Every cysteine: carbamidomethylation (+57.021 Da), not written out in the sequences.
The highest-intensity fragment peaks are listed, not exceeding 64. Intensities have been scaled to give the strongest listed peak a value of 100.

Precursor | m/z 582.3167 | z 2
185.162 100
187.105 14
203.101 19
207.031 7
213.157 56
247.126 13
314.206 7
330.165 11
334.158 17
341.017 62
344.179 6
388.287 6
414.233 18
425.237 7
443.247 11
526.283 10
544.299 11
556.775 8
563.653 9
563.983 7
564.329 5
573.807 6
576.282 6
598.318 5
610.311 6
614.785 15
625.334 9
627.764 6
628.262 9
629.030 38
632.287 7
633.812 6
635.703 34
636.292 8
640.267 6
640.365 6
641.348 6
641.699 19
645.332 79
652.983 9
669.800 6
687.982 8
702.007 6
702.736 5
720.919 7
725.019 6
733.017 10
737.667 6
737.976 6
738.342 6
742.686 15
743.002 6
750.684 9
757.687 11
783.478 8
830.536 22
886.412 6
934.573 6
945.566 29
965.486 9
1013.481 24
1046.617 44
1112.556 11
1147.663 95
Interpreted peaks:
573.807  p-NH3(2+)
934.573  y8
Likeliest peptide: NDGLYLLDLK (prob. 60%)
Observed mass: 1162.619 Da

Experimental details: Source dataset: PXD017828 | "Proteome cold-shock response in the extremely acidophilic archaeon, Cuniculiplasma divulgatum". The sample was sourced from Cuniculiplasma divulgatum. Sample conditions: strain: S5 (JCM 30642T); material: cells; medium: modified DSMZ medium 88. The protein sample was treated with trypsin for digestion.